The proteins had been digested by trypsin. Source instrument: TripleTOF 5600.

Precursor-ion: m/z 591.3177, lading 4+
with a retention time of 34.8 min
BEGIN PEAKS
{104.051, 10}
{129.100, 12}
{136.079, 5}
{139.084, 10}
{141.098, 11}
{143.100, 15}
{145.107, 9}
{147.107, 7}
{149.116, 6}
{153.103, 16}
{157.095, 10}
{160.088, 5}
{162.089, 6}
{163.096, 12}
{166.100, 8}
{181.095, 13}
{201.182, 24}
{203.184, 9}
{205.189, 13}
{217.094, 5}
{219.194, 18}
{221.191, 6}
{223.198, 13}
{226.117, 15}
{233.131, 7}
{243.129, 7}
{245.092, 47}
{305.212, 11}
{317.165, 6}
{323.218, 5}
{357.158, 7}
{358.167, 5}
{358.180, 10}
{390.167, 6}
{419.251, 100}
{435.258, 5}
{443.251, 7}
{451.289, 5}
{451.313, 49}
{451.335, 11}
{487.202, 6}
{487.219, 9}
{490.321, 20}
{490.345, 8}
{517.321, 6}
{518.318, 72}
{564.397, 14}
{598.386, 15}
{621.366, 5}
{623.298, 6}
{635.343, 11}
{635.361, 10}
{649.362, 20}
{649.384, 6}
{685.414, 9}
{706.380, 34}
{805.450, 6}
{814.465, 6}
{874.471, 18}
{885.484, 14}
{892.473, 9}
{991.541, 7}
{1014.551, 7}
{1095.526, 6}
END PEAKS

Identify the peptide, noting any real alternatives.
[iTRAQ8plex]-NVMGVSVPM[Oxidation]IEAESFK[iTRAQ8plex] [99%]

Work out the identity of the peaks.
b1	419.251
b2	518.318
y1	451.313
int. PM[Oxidation]	245.092
b4	706.380
b3	649.362
a2	490.321
b6-H2O	874.471
y2	598.386
y5	885.484
int. GV-CO	129.100
tag ion	305.212
int. GV	157.095
int. PM[Oxidation]I	358.180
immonium M	104.051
y3	685.414
b6	892.473
int. PM[Oxidation]IE	487.219
y5(2+)	443.251
b7	991.541
y6	1014.551
int. M[Oxidation]IE	390.167
b5	805.450
y4	814.465
a3	621.366

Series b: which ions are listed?
b1, b2, b3, b4, b5, b6 and b7.